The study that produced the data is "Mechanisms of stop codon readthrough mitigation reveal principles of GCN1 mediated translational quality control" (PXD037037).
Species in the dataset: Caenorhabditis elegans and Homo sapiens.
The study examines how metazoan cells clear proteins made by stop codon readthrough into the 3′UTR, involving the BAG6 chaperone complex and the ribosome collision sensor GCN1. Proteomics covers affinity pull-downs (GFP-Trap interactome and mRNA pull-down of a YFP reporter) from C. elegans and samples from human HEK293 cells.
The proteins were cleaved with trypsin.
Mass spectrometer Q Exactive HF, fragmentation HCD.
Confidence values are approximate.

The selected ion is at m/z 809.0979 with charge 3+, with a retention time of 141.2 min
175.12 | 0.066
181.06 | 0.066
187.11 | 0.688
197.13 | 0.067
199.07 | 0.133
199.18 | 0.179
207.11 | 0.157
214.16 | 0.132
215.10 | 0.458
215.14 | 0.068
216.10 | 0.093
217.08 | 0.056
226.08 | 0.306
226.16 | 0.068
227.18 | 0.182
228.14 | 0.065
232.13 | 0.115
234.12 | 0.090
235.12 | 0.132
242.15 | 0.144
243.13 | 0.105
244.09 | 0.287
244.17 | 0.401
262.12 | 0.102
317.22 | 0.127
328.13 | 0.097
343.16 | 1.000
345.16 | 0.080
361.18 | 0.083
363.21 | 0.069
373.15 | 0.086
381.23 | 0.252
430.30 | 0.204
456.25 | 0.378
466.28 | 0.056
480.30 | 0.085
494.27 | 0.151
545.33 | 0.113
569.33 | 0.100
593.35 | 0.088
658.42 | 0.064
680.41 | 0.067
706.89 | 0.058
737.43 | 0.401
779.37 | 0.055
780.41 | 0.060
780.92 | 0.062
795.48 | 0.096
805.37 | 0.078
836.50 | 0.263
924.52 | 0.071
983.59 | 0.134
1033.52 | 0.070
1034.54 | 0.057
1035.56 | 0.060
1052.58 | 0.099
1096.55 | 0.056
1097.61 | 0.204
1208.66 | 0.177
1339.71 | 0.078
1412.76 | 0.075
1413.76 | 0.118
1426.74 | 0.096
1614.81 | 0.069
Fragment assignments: 187.11 [a2], 199.18 [int II-CO], 214.16 [int QI-CO], 215.10 [b2], 226.16 [y2-H2O], 227.18 [int II], 228.14 [int VQ], 234.12 [int NF-CO], 235.12 [int HP], 242.15 [int QI], 243.13 [int LE], 244.17 [y2], 262.12 [int NF], 343.16 [b3], 363.21 [y3-H2O], 381.23 [y3], 456.25 [b4], 480.30 [y4], 569.33 [b5], 680.41 [y6], 737.43 [y7], 836.50 [y8], 1097.61 [y10], 1339.71 [y12], 1426.74 [y13], 1614.81 [y15]
Proposed peptides:
1) DVQIILESTSNQNFVGSIVHPK 99%
Modified residues: none
Molecular formula: C107H173N29O35
Calculated monoisotopic mass: 2424.2649 Da
Precursor error: +2.9 ppm
Intensity explained: 60%
Bonds covered: 14 of 21
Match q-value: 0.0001
Source protein: Staphylococcal nuclease domain-containing protein 1 (tsn-1, Q19328)
Species: Caenorhabditis elegans
Probable second peptide in the scan: ENFSDTGNFGFGVQEHIDLGIK (3+, m/z 808.72): 244.09 [b2], 317.22 [y3], 430.30 [y4], 545.33 [y5], 658.42 [y6], 795.48 [y7], 924.52 [y8], 1052.58 [y9], 1208.66 [y11], 1412.76 [y13]